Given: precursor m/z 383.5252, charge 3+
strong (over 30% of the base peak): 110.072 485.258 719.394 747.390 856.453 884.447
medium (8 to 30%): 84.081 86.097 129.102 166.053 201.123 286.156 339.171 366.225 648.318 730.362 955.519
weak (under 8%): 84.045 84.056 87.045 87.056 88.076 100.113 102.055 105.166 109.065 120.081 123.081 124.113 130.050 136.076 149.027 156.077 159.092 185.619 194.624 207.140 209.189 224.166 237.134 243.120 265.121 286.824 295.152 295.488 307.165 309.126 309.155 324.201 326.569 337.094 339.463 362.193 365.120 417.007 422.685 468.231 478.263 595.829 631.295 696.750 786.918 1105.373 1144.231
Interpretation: RRGDYVHVM(ox) (prob. 0.99)
Mods: oxidation on M9 | Monoisotopic mass: 1147.5557 Da | Cleavages seen: 6 of 8 | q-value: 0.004 | Protein's organism: Homo sapiens | Neutral mass: 1147.554 Da
Peak labels: y1-CH4SO = 102.055 | imm H = 110.072 | imm Y = 136.076 | y1 = 166.053 | b3^2 = 185.619 | y2-CH4SO = 201.123 | internal VH = 237.134 | y2 = 265.121 | precursor-CH4SO^3 = 362.193 | b4-NH3 = 468.231 | b4 = 485.258 | b5-NH3 = 631.295 | b5 = 648.318 | a6 = 719.394 | b6-NH3 = 730.362 | b6 = 747.390 | a7 = 856.453 | b7 = 884.447

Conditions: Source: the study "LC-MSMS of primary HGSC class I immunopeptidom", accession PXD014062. The material is from Homo sapiens. Conditions of this sample: material: ovarian tumor tissue; clinical group: high-grade serous ovarian carcinoma; extract: MHC class I immunoprecipitated peptides (W6/32). Proteolytic digestion was not part of the sample preparation. Which instrument? Q Exactive HF.